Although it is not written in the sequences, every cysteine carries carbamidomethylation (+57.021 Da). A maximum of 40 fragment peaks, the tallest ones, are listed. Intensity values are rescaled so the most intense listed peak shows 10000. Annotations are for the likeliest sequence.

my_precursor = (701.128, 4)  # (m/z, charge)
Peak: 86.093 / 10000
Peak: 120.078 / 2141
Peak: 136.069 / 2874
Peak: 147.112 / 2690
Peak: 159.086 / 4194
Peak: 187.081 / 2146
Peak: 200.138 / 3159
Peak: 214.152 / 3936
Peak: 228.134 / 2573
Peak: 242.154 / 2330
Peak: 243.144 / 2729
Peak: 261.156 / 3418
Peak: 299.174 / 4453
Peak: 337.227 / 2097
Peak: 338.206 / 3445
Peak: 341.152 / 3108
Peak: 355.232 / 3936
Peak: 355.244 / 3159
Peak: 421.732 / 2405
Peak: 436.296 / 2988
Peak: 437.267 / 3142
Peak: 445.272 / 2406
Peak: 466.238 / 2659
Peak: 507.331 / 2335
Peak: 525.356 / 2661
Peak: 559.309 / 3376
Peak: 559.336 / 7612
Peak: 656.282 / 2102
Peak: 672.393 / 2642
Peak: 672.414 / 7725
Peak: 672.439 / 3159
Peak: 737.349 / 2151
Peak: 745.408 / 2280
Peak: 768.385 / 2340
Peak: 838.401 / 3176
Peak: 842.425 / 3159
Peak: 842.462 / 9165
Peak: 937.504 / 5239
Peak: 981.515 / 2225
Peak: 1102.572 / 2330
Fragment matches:
ion	m/z
y1	147.112
y2	261.156
y4	445.272
y5	559.309
y6	672.414
b2	242.154
b3	355.232
y2-H2O	243.144
b3-H2O	337.227
b3-NH3	338.206
b4-H2O	436.296
b4-NH3	437.267
b5-H2O	507.331
a2	214.152
L/I immonium	86.093
Match: QLLVAWQDQEGVHATPENLINALNK
Certainty: probable
Other candidates: none
PTMs: none
Molecular formula: C124H197N35O39
Cleavages seen: 7 of 24
Source protein: THO complex subunit 1 (THOC1, Q96FV9)
Organism: Homo sapiens
Residues the ladder does not order: Q1-L2, V4-L19, A22-L23

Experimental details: This one is from Homo sapiens. Experimental condition: strain: 414C2 induced pluripotent stem cell line; material: cells. The peptides come from proteins digested with trypsin. For these measurements the instrument was TripleTOF 5600.